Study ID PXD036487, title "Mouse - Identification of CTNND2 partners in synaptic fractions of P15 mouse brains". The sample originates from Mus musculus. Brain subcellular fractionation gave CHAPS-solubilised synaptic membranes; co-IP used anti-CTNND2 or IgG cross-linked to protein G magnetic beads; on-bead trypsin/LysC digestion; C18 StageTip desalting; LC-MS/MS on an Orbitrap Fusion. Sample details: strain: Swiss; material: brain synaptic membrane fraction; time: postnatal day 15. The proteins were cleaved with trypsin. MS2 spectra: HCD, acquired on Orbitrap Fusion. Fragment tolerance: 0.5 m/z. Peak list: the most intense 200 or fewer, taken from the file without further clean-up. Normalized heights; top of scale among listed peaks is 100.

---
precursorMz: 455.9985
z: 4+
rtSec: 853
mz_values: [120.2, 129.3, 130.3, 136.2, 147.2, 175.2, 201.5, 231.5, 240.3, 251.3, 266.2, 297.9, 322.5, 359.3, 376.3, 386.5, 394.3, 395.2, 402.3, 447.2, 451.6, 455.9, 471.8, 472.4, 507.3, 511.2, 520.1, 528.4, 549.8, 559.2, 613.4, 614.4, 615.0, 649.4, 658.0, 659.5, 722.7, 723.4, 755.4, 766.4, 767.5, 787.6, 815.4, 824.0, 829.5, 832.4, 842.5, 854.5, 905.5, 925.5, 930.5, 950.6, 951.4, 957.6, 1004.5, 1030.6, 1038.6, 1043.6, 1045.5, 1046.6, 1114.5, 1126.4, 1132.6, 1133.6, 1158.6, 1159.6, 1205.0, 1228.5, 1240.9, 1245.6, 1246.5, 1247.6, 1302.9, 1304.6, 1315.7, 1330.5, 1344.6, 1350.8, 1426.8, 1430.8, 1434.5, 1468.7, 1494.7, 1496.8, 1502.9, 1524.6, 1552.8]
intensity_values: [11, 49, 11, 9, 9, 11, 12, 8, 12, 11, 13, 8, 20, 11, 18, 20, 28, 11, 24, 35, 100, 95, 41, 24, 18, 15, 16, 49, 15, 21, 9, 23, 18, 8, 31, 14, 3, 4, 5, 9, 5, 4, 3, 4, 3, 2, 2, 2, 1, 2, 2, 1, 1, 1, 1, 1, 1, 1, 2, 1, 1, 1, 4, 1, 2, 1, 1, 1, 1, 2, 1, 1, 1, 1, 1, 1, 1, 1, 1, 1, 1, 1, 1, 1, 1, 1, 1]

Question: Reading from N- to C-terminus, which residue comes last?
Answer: Arginine (R).

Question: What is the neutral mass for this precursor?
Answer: The calculation (m/z − 1.00728) × 4 returns 1819.965 Da.

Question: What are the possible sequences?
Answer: HQQLSGDLAVEKRPSR, confident

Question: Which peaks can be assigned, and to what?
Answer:
175.2  y1
266.2  b2
297.9  b5²⁺
322.5  y5²⁺
359.3  y3
376.3  b3-H2O
394.3  b3
451.6  prec-H2O⁴⁺
471.8  y8²⁺
507.3  b4
528.4  y9²⁺
549.8  b15³⁺
614.4  y11²⁺
658.0  y12²⁺
755.4  y6-NH3
766.4  b7
767.5  b7 isotope
824.0  b15²⁺
854.5  y7-NH3

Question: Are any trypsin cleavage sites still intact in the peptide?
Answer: 1 found, after K12.

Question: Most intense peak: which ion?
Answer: mz=451.6; ion=prec-H2O⁴⁺; description=the whole peptide after loss of water